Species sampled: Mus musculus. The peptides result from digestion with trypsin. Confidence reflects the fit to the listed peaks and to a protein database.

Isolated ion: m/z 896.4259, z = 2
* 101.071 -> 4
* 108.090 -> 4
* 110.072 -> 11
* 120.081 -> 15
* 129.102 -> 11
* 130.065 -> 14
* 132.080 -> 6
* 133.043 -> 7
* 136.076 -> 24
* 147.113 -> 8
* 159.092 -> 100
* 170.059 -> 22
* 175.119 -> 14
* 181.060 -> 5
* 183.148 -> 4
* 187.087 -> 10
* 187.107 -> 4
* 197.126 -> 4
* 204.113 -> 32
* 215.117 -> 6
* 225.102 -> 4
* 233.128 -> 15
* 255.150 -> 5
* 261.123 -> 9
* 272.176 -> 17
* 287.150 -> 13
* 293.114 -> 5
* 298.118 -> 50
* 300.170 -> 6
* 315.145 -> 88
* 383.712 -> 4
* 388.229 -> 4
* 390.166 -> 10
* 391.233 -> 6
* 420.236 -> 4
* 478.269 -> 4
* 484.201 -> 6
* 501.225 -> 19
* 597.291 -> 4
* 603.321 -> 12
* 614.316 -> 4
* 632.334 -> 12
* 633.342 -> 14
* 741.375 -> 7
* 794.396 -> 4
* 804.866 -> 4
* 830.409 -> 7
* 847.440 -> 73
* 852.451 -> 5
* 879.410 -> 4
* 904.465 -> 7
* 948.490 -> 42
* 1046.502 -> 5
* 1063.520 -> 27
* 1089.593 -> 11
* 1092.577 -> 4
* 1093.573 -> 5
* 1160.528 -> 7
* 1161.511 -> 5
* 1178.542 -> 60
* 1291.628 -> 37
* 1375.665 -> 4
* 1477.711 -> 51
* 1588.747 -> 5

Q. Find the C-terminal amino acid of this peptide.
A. Residue: arginine (R).

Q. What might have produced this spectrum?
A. WQWIDDTPFSQNVR (0.99)

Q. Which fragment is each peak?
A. 175.119 y1 | 388.229 y3 | 603.321 y5 | 847.440 y7 | 948.490 y8 | 1063.520 y9 | 1178.542 y10 | 1291.628 y11 | 1477.711 y12 | 315.145 b2 | 501.225 b3 | 614.316 b4 | 830.409 y7-NH3 | 1046.502 y9-NH3 | 1160.528 y10-H2O | 1161.511 y10-NH3 | 1588.747 y13-NH3 | 298.118 b2-NH3 | 484.201 b3-NH3 | 287.150 a2 | 272.176 int WI-CO | 300.170 int WI | 101.071 Imm-Q | 120.081 Imm-F | 159.092 Imm-W

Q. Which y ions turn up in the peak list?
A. y1, y3, y5, y7, y8, y9, y10, y11 and y12.

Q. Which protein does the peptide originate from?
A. C-type lectin domain family 6 member A (Clec6a, Q9JKF4), residues 149 to 162 (other genes whose proteins hold it: 1).

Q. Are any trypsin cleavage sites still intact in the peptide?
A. Zero.